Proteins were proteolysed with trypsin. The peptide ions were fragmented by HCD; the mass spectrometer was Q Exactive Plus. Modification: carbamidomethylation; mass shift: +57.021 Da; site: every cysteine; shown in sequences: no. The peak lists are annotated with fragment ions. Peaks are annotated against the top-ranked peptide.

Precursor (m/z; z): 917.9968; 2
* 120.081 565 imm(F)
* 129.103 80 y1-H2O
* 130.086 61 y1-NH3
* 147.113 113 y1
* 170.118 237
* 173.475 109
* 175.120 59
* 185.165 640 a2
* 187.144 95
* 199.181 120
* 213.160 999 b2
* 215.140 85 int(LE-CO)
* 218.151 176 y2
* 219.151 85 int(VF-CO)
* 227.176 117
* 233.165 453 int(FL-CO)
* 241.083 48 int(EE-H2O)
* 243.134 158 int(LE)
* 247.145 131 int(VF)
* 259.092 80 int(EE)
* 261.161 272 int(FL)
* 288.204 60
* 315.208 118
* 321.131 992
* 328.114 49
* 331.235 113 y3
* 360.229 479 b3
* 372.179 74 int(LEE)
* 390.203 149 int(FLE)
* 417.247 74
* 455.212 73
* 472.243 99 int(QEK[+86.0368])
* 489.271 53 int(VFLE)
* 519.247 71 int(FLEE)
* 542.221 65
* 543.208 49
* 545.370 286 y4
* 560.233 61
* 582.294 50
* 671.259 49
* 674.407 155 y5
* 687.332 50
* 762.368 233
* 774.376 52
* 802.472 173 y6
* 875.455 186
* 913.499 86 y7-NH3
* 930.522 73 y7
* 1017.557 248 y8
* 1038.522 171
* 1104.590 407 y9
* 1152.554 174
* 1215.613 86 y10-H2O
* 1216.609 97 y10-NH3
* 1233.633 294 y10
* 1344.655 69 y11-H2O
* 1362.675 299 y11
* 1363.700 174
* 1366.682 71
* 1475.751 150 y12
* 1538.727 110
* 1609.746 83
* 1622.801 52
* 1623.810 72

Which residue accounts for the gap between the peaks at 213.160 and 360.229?
Peak-to-peak difference 147.069; matches phenylalanine (F), residue mass 147.068.

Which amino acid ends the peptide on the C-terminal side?
Residue: lysine (K).

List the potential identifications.
IVFLEESSQQEK[+86.0368]LAK, 90%

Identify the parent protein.
Guanine deaminase (Gda, Q9R111), residues 42 to 56 (shared; other genes: 1).

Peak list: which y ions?
y1, y2, y3, y4, y5, y6, y7, y8, y9, y10, y11 and y12.

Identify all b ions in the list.
b2 and b3.

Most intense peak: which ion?
That peak, m/z 213.160, is b2: the first 2 residues (IV), charge 1+.